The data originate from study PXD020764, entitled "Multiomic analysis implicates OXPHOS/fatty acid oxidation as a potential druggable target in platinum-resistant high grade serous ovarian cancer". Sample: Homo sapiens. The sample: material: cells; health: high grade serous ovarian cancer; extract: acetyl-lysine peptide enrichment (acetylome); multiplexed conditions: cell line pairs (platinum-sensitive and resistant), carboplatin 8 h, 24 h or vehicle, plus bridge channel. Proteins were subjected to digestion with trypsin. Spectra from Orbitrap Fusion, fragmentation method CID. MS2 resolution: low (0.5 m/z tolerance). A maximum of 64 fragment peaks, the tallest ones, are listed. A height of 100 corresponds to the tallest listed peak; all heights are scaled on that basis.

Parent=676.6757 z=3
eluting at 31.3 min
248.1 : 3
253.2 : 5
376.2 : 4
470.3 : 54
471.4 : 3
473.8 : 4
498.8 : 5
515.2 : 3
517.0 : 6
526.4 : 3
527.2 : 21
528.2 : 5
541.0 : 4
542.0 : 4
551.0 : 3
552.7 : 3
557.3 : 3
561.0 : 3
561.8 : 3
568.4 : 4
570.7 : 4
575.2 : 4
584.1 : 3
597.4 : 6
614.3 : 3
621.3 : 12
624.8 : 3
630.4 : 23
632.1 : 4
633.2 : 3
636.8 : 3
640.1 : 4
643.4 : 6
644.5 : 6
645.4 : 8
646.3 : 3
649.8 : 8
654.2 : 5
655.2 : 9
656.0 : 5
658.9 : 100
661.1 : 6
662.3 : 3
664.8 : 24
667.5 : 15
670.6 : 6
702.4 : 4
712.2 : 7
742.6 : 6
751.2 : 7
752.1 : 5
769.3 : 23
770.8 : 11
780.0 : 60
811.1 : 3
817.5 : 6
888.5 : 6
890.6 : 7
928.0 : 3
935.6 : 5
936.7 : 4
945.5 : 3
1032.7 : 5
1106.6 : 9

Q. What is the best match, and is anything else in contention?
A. (+229.16)-TWGQDAGSGK(+42.01)GGQGPPTR
Match confidence: confident
Not ruled out: n/a

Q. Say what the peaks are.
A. 470.3 is y4; 527.2 is y5; 712.2 is y7; 769.3 is y8; 702.4 is b4; 817.5 is b5; 888.5 is b6; 945.5 is b7; 630.4 is b10²⁺; 658.9 is b11²⁺; 780.0 is b14²⁺; 621.3 is b10-H2O²⁺; 770.8 is b14-H2O²⁺; 471.4 is y4 13C; 528.2 is y5 13C